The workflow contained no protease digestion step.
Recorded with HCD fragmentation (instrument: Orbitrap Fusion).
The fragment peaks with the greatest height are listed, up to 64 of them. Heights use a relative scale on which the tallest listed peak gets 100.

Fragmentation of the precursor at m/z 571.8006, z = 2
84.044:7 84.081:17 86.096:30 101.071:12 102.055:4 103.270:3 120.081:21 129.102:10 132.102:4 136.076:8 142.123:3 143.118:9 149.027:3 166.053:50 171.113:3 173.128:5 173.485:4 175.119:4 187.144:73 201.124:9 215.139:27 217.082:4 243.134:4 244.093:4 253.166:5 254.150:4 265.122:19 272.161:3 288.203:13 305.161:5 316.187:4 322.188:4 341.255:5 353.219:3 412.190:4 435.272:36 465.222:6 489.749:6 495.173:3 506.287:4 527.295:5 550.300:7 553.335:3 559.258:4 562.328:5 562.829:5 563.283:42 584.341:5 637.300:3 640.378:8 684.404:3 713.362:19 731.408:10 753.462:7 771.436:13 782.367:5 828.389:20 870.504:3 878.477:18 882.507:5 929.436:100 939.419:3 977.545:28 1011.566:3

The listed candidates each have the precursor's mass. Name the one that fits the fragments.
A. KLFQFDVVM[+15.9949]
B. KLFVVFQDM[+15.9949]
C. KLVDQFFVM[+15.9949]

Choose C, KLVDQFFVM[+15.9949].

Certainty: confident, 99%
Ion assignments: {"166.05": "y_1", "265.12": "y_2", "412.19": "y_3", "559.26": "y_4", "341.26": "b_3", "584.34": "b_5", "731.41": "b_6", "878.48": "b_7", "977.55": "b_8", "102.06": "y_1-CH4SO", "201.12": "y_2-CH4SO", "563.28": "parent-NH3++", "84.04": "Q-NH3 immonium", "84.08": "K-NH3 immonium", "86.10": "L/I immonium", "101.07": "Q immonium", "120.08": "F immonium"}
Likely also present: TLTDYDIRF [z=2] - b_2 215.14, b_3 316.19, y_2 322.19, y_3 435.27, y_4 550.30, y_5 713.36, y_6 828.39, y_7 929.44